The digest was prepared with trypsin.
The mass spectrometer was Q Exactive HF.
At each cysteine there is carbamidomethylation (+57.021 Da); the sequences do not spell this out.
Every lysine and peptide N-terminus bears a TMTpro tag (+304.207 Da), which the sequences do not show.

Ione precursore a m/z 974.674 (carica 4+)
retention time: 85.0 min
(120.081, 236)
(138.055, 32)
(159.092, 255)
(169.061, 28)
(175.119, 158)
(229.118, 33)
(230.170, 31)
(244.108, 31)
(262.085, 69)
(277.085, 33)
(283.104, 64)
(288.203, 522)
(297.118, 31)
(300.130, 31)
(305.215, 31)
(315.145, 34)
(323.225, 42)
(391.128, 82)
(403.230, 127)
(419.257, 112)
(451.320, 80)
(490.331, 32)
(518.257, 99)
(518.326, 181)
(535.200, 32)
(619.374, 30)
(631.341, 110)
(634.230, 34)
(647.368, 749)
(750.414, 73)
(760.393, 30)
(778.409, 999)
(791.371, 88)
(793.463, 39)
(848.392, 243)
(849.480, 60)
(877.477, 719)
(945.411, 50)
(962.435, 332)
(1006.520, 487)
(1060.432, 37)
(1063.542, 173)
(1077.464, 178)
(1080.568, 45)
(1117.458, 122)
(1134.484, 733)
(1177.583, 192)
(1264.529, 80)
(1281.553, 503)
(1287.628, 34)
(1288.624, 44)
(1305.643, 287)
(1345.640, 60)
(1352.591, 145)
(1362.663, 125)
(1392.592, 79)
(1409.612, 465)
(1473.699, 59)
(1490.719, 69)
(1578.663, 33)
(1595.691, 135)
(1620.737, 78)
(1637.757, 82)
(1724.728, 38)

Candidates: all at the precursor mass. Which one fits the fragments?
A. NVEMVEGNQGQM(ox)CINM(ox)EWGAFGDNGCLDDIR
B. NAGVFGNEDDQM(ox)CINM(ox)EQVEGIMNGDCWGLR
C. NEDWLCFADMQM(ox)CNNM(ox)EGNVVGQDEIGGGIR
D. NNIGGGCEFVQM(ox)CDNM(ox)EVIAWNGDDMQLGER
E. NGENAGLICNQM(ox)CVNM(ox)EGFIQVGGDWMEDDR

The answer is A.

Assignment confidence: 99%
Labelled peaks: [(175.12, "y1"), (288.20, "y2"), (403.23, "y3"), (518.26, "y4"), (631.34, "y5"), (791.37, "y6"), (848.39, "y7"), (962.44, "y8"), (1077.46, "y9"), (1134.48, "y10"), (1281.55, "y11"), (1352.59, "y12"), (1409.61, "y13"), (1595.69, "y14"), (1724.73, "y15"), (419.26, "b1"), (518.33, "b2"), (647.37, "b3"), (778.41, "b4"), (877.48, "b5"), (1006.52, "b6"), (1063.54, "b7"), (1177.58, "b8"), (1305.64, "b9"), (1362.66, "b10"), (1490.72, "b11"), (1637.76, "b12"), (945.41, "y8-NH3"), (1060.43, "y9-NH3"), (1117.46, "y10-NH3"), (1264.53, "y11-NH3"), (1392.59, "y13-NH3"), (1578.66, "y14-NH3"), (760.39, "b4-H2O"), (1287.63, "b9-H2O"), (1288.62, "b9-NH3"), (1345.64, "b10-NH3"), (1473.70, "b11-NH3"), (1620.74, "b12-NH3"), (490.33, "a2"), (619.37, "a3"), (750.41, "a4"), (849.48, "a5"), (229.12, "int VE"), (244.11, "int WG"), (262.09, "int NM(ox)"), (277.09, "int M(ox)E"), (300.13, "int GNQ"), (315.15, "int WGA"), (391.13, "int NM(ox)E"), (535.20, "int M(ox)CIN"), (120.08, "Imm-F"), (159.09, "Imm-W"), (305.22, "tag ion")]